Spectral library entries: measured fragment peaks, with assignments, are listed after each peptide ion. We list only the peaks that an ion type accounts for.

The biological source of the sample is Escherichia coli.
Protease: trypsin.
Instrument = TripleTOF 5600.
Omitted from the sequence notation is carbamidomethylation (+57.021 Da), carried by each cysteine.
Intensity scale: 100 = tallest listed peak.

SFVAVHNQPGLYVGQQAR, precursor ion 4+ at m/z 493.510
86.096 ... 10 L/I immonium | 101.072 ... 8 Q immonium | 136.077 ... 33 Y immonium | 207.117 ... 31 a2 | 235.109 ... 15 b2 | 246.161 ... 10 y2 | 314.149 ... 6 int(GQQ) | 374.214 ... 17 y3 |
431.228 ... 8 int(PGLY) | 502.276 ... 21 y4 | 542.261 ... 19 y5-NH3 | 559.294 ... 100 y5 | 641.333 ... 12 b6 | 658.355 ... 29 y6 | 755.388 ... 10 b7 | 917.502 ... 11 y8-NH3 |
980.499 ... 13 b9 | 1037.518 ... 34 b10 | 1122.609 ... 6 a11 | 1150.598 ... 19 b11 | 1313.635 ... 4 y12-NH3
Reliability: near certain